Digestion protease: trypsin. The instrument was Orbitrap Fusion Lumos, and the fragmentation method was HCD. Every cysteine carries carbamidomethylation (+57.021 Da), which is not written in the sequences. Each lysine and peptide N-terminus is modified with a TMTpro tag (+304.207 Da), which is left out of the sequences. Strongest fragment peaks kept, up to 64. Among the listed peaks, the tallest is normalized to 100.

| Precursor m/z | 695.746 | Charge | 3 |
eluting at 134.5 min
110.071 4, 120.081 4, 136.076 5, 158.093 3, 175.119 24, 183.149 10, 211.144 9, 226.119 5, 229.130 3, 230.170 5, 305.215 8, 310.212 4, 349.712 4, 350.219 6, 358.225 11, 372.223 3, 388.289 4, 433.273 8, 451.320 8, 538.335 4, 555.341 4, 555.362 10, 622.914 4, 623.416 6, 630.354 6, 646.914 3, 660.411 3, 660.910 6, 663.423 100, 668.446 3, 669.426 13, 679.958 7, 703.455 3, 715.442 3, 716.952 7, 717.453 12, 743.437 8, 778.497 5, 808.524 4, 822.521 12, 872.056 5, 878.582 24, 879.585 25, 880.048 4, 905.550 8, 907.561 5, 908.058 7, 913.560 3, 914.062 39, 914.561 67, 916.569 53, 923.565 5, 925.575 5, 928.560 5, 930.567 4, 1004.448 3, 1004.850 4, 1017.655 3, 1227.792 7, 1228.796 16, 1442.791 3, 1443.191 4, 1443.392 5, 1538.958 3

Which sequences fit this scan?
QQS(ph)LPLRPIIPLVAR (prob. 99%)

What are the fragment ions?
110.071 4 none, 120.081 4 none, 136.076 5 none, 158.093 3 y1-17, 175.119 24 y1, 183.149 10 none, 211.144 9 none, 226.119 5 none, 229.130 3 y2-17, 230.170 5 none, 305.215 8 intact tag, 310.212 4 none, 349.712 4 none, 350.219 6 none, 358.225 11 none, 372.223 3 none, 388.289 4 none, 433.273 8 b1, 451.320 8 none, 538.335 4 y5-17, 555.341 4 b7-98^2, 555.362 10 y5, 622.914 4 y11^2, 623.416 6 y11^2 13C, 630.354 6 b3-98, 646.914 3 none, 660.411 3 b9-98^2, 660.910 6 b9-98^2 13C, 663.423 100 none, 668.446 3 y6, 669.426 13 none, 679.958 7 none, 703.455 3 none, 715.442 3 none, 716.952 7 b10-98^2, 717.453 12 b10-98^2 13C, 743.437 8 b4-98, 778.497 5 none, 808.524 4 none, 822.521 12 none, 872.056 5 none, 878.582 24 y8, 879.585 25 y8 13C, 880.048 4 none, 905.550 8 none, 907.561 5 none, 908.058 7 none, 913.560 3 none, 914.062 39 none, 914.561 67 none, 916.569 53 none, 923.565 5 none, 925.575 5 none, 928.560 5 none, 930.567 4 none, 1004.448 3 none, 1004.850 4 none, 1017.655 3 y9-17, 1227.792 7 y11-17, 1228.796 16 none, 1442.791 3 none, 1443.191 4 none, 1443.392 5 none, 1538.958 3 none

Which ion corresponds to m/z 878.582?
m/z 878.582 is y8: the last 8 residues (PIIPLVAR), charge 1+.

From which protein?
TBC1 domain family member 22B (TBC1D22B, Q9NU19), residues 152 to 166.

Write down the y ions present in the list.
y1, y5, y6, y8 and y11.

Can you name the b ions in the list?
b1.